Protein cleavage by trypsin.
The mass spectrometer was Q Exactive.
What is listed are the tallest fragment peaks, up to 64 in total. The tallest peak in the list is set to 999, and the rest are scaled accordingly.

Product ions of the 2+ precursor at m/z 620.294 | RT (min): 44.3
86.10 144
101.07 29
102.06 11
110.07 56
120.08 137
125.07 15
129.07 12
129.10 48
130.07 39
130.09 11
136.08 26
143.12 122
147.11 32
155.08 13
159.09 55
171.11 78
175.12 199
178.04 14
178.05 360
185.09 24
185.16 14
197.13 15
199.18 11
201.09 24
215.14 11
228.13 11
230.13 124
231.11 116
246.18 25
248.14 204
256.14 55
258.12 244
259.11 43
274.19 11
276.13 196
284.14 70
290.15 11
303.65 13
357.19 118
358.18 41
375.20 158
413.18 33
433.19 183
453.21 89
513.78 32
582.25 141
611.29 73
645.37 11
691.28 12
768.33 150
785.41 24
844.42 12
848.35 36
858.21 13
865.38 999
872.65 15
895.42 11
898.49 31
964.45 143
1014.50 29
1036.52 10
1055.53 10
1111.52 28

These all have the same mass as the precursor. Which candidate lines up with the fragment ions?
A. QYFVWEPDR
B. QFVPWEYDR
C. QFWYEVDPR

Answer: B

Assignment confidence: confident
Peak assignments: 101.07 a1, 102.06 imm E, 120.08 imm F, 136.08 imm Y, 159.09 imm W, 175.12 y1, 197.13 internal VP, 248.14 a2, 256.14 internal PW-CO, 258.12 b2-H2O, 259.11 b2-NH3, 276.13 b2, 284.14 internal PW, 290.15 y2, 357.19 b3-H2O, 358.18 b3-NH3, 375.20 b3, 413.18 internal PWE, 433.19 y6(2+), 453.21 y3, 582.25 y4, 611.29 precursor-H2O(2+), 691.28 internal PWEYD, 768.33 y5, 848.35 y6-NH3, 865.38 y6, 964.45 y7, 1111.52 y8